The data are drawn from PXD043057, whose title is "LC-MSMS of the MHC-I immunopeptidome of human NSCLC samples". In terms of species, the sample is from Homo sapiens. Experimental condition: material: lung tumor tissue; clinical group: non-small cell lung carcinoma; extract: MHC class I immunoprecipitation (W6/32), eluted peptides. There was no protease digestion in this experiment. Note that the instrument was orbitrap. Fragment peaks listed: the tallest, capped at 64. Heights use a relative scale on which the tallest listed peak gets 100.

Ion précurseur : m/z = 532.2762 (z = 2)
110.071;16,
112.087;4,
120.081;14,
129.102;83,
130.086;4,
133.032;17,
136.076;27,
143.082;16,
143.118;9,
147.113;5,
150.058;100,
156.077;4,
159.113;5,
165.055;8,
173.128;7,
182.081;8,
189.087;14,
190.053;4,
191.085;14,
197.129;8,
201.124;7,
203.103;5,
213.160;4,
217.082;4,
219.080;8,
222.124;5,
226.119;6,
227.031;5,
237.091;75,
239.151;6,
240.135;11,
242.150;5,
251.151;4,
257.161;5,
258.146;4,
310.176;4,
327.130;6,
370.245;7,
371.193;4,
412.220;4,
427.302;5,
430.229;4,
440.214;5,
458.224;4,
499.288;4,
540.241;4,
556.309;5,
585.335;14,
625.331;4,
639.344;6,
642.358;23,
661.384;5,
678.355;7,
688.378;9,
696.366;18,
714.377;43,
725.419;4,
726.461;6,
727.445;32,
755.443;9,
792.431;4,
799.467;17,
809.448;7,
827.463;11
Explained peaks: 150.058 -> y1, 219.080 -> y2-H2O, 237.091 -> y2, 239.151 -> b2-H2O, 240.135 -> b2-NH3, 257.161 -> b2, 258.146 -> int. GIS, 370.245 -> b3, 371.193 -> int. QIE, 499.288 -> b4, 556.309 -> b5, 639.344 -> b6-H2O, 696.366 -> b7-H2O, 714.377 -> b7, 799.467 -> a8, 809.448 -> b8-H2O, 827.463 -> b8
First choice: KQIEGTGISM (very strong)
Modifications: none
Elemental formula: C44H78N12O16S
Calculated monoisotopic mass: 1062.5379 Da
Mass error: -0.1 ppm
Intensity explained: 42%
Backbone bonds with an ion: 7 of 9
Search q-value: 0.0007
Residues whose order the peaks leave open: K1-Q2, T6-G7